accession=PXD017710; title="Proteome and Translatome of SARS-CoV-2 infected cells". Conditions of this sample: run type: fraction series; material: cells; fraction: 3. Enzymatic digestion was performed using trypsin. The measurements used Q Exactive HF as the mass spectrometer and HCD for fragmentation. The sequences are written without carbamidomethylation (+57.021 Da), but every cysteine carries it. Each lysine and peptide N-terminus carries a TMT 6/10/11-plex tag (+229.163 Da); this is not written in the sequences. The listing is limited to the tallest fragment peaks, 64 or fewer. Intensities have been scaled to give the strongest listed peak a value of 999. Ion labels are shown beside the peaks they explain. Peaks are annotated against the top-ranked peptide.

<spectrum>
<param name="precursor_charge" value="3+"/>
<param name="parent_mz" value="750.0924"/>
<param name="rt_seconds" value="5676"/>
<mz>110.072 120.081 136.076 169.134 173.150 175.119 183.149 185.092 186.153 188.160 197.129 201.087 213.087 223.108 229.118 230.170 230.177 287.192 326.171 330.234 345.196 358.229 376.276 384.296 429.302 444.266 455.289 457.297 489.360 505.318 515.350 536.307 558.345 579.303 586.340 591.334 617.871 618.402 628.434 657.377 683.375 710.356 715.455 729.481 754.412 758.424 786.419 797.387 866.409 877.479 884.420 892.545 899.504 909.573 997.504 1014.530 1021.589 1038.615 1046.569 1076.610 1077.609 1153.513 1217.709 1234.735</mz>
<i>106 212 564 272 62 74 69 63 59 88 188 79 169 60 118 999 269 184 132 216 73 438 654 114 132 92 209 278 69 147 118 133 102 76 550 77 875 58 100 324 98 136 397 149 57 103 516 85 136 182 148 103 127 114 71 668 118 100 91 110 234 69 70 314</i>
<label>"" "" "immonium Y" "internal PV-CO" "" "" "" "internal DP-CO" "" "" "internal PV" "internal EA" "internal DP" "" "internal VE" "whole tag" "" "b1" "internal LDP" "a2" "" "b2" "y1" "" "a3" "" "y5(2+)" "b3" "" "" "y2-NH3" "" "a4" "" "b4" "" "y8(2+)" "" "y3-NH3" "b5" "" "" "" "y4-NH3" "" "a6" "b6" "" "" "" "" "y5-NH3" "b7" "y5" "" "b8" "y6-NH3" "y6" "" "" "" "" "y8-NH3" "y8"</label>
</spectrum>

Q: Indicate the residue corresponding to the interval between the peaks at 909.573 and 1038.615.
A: A gap of 129.042 fits glutamate (E), residue mass 129.043.

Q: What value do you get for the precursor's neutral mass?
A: (m/z − 1.00728) × 3 = 2247.255 Da.

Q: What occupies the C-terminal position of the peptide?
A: The residue is lysine (K).

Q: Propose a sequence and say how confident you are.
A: GAVEAELDPVEYTLRK - high, 99%

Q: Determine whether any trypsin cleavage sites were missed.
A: Yes, 1: after R15.